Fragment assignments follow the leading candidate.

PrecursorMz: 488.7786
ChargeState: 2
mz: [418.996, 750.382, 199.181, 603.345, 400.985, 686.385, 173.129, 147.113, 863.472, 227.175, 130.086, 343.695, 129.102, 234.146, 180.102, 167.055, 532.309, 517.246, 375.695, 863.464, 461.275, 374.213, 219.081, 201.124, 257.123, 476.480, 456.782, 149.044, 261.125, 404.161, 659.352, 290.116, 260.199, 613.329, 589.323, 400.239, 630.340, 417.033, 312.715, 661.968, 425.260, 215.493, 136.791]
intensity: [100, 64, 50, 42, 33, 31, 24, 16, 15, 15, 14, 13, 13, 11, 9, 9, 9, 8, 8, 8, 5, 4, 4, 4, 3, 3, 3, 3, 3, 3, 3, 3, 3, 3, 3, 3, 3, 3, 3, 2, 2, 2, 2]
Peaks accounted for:
y1 +K 147.113
y2 +S 234.146
y4 +NI 461.275
y5 +A 532.309
y6 +A 603.345
y7 +M(ox) 750.382
y7++ 375.695
y8 +L 863.464
b2 +LL 227.175
b3 +M(ox) 374.213
y1-H2O 129.102
y1-NH3 130.086
y7-CH4SO 686.385
y7-CH4SO++ 343.695
a2 199.181
precursor-CH4SO++ 456.782
internal IS-CO 173.129
internal IS 201.124
internal M(ox)A 219.081
internal AAN 257.123
internal LM(ox) 261.125
internal M(ox)AA 290.116
internal M(ox)AAN 404.161
First choice: LLM(ox)AANISK
ID confidence: near certain, 99%
Other candidates: none
Calculated mass: 975.5423 Da | Mass error: +0.4 ppm | Share of listed intensity explained: 62% | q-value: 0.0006 | Order not shown by the fragments: N6-I7

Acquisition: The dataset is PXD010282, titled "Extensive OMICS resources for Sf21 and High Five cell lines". The study covers Spodoptera frugiperda and Trichoplusia ni. The digestion used trypsin. Note that fragments of known charge are reported as if singly charged.